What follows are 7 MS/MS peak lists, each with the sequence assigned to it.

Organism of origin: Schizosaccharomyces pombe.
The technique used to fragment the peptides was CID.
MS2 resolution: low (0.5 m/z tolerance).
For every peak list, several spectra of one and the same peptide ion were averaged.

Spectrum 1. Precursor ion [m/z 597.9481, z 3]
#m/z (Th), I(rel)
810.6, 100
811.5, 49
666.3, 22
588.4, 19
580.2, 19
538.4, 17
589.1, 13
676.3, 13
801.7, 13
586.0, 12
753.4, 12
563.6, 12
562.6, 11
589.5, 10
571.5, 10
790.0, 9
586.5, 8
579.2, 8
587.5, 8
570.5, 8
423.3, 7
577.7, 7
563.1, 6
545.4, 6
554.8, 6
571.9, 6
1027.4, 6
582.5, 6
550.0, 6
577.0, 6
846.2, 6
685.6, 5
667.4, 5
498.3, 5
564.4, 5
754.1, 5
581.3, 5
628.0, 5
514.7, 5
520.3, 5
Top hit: TANYHPEVDVQDFTR
How sure: 99%
Calculated monoisotopic mass: 1790.8224 Da
Cleavages seen: 6 of 14
Species: Schizosaccharomyces pombe
Peak labels: 423.3 -> y3, 520.3 -> y4-H2O, 538.4 -> y4, 628.0 -> b11²⁺, 666.3 -> y5 or b6-H2O, 676.3 -> b12-H2O²⁺, 685.6 -> b12²⁺, 753.4 -> y12²⁺, 810.6 -> y13²⁺, 846.2 -> y14²⁺, 1027.4 -> b9

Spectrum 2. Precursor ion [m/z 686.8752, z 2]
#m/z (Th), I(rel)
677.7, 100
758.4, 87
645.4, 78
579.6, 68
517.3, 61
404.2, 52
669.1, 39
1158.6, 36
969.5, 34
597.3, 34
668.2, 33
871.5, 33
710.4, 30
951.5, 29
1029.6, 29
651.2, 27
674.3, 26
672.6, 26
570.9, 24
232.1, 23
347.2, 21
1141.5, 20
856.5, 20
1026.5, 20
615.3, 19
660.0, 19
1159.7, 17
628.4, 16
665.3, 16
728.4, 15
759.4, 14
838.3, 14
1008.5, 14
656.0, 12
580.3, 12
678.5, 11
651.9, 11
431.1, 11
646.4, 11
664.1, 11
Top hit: TIEGTLLQLGDGR
How sure: 99%
Calculated monoisotopic mass: 1371.7358 Da
Cleavages seen: 9 of 12
Species: Schizosaccharomyces pombe
Peak labels: 232.1 -> y2, 347.2 -> y3, 404.2 -> y4, 517.3 -> y5, 570.9 -> y11-H2O²⁺, 580.3 -> y11²⁺, 597.3 -> b6-H2O, 615.3 -> b6, 645.4 -> y6, 646.4 -> y6+i, 677.7 -> precursor-H2O²⁺, 710.4 -> b7-H2O, 728.4 -> b7, 758.4 -> y7, 759.4 -> y7+i, 856.5 -> b8, 871.5 -> y8, 951.5 -> b9-H2O, 969.5 -> b9, 1008.5 -> b10-H2O, 1026.5 -> b10, 1029.6 -> y10, 1141.5 -> b11 or y11-NH3, 1158.6 -> y11, 1159.7 -> y11+i

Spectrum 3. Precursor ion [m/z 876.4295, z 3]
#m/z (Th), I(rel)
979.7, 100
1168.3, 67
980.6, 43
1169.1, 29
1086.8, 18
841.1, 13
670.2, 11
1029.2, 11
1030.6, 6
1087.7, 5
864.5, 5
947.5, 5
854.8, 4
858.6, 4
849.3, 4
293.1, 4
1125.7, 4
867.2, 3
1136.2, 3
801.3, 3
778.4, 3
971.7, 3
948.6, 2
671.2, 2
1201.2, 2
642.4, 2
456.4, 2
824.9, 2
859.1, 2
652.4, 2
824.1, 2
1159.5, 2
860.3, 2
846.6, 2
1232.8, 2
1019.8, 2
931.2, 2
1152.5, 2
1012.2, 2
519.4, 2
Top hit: YEYDVPFLLQFQSVYTDKPM(+15.99)K
How sure: 90%
Calculated monoisotopic mass: 2626.2665 Da
Cleavages seen: 4 of 20
Species: Schizosaccharomyces pombe
Peak labels: 293.1 -> b2, 652.4 -> b5-H2O, 670.2 -> b5, 671.2 -> b5+i, 979.7 -> y16²⁺, 1029.2 -> y17²⁺, 1086.8 -> y18²⁺, 1168.3 -> y19²⁺

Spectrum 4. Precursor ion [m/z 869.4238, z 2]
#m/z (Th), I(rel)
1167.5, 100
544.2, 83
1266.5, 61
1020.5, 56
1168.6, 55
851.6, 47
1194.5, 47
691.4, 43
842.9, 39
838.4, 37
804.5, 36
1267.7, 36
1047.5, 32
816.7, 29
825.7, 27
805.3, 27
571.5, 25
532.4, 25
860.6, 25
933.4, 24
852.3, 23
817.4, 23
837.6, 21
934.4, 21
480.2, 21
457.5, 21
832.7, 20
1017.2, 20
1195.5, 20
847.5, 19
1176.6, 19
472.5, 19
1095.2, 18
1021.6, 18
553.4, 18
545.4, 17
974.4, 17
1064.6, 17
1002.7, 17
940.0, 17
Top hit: VTGDVVFSEIFSYM(+15.99)K
How sure: 99%
Calculated monoisotopic mass: 1736.8331 Da
Cleavages seen: 7 of 14
Species: Schizosaccharomyces pombe
Peak labels: 544.2 -> y4, 553.4 -> b6-H2O, 571.5 -> b6, 691.4 -> y5, 804.5 -> y6, 860.6 -> precursor-H2O²⁺, 933.4 -> y7, 1020.5 -> y8, 1021.6 -> y8+i, 1047.5 -> b10, 1167.5 -> y9, 1168.6 -> y9+i, 1176.6 -> b11-H2O, 1194.5 -> b11, 1195.5 -> b11+i, 1266.5 -> y10, 1267.7 -> y10+i

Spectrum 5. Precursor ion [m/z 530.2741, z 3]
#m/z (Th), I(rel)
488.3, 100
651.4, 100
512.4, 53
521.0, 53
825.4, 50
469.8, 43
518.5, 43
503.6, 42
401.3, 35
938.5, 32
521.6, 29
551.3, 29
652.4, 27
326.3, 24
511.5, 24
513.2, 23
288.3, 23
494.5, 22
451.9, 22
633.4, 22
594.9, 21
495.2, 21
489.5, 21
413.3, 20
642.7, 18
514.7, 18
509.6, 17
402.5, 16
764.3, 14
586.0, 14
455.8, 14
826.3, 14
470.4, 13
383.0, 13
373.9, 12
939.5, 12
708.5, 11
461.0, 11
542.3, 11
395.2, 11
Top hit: TPDSSSIHLPHIER
How sure: 90%
Calculated monoisotopic mass: 1587.8005 Da
Cleavages seen: 5 of 13
Species: Schizosaccharomyces pombe
Peak labels: 326.3 -> y5²⁺, 383.0 -> y6²⁺, 401.3 -> b4, 413.3 -> b8²⁺, 461.0 -> b9-H2O²⁺, 469.8 -> b9²⁺, 488.3 -> b5, 518.5 -> b10²⁺, 551.3 -> y9²⁺, 586.0 -> y10-H2O²⁺, 594.9 -> y10²⁺, 633.4 -> y5-H2O, 651.4 -> y5, 652.4 -> y5+i, 825.4 -> b8, 826.3 -> b8+i, 938.5 -> b9, 939.5 -> b9+i

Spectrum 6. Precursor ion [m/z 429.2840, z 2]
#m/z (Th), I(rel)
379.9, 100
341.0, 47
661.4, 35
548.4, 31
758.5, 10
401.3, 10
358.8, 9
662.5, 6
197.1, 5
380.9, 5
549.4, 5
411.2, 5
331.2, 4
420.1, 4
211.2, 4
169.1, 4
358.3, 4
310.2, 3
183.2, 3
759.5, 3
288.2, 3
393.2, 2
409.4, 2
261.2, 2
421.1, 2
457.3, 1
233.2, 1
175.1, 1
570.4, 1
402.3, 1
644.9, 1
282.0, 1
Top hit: VPIFLLR
How sure: 99%
Calculated monoisotopic mass: 856.5535 Da
Cleavages seen: 6 of 6
Species: Schizosaccharomyces pombe
Peak labels: 169.1 -> a2, 175.1 -> y1, 197.1 -> b2, 288.2 -> y2, 310.2 -> b3, 331.2 -> y5²⁺, 379.9 -> y6²⁺, 401.3 -> y3, 402.3 -> y3+i, 457.3 -> b4, 548.4 -> y4, 549.4 -> y4+i, 570.4 -> b5, 661.4 -> y5, 662.5 -> y5+i, 758.5 -> y6, 759.5 -> y6+i

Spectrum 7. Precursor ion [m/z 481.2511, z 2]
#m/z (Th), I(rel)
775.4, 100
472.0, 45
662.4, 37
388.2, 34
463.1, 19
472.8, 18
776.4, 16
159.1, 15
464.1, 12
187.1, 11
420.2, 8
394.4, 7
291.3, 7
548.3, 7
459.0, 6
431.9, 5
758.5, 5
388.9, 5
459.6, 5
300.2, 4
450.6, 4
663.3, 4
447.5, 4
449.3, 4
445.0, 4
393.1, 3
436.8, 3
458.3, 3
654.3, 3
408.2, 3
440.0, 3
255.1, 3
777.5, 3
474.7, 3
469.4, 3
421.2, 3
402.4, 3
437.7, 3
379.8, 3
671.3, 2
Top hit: SVINQESGK
How sure: 99%
Calculated monoisotopic mass: 960.4876 Da
Cleavages seen: 5 of 8
Species: Schizosaccharomyces pombe
Peak labels: 159.1 -> a2, 187.1 -> b2, 291.3 -> y3, 300.2 -> b3, 388.2 -> y7²⁺, 420.2 -> y4, 421.2 -> y4+i, 472.0 -> precursor-H2O²⁺, 548.3 -> y5, 654.3 -> b6-NH3, 662.4 -> y6, 663.3 -> y6+i, 671.3 -> b6, 775.4 -> y7, 776.4 -> y7+i